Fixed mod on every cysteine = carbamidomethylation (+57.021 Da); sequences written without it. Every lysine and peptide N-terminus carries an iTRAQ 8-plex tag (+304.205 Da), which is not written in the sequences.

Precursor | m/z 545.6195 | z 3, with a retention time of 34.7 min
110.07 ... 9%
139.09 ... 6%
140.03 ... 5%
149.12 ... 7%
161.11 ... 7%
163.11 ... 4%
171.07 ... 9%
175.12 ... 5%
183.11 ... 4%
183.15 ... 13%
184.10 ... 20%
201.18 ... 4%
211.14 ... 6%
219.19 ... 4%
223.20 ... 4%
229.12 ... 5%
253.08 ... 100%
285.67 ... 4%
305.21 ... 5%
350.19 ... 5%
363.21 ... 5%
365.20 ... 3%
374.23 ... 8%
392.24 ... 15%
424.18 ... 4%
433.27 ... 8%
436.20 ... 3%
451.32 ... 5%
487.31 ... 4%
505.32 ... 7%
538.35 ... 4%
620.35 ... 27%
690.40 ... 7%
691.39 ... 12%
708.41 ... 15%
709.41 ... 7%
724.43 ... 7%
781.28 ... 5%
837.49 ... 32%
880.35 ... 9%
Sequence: none found
Measured neutral mass: 1633.837 Da

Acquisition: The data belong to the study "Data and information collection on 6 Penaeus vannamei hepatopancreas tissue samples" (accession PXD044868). Organism(s): Penaeus vannamei. The sample: material: hepatopancreas; treatment: white spot syndrome virus infection; time: 12 h post infection. Digested with trypsin. Data acquired on Q Exactive HF.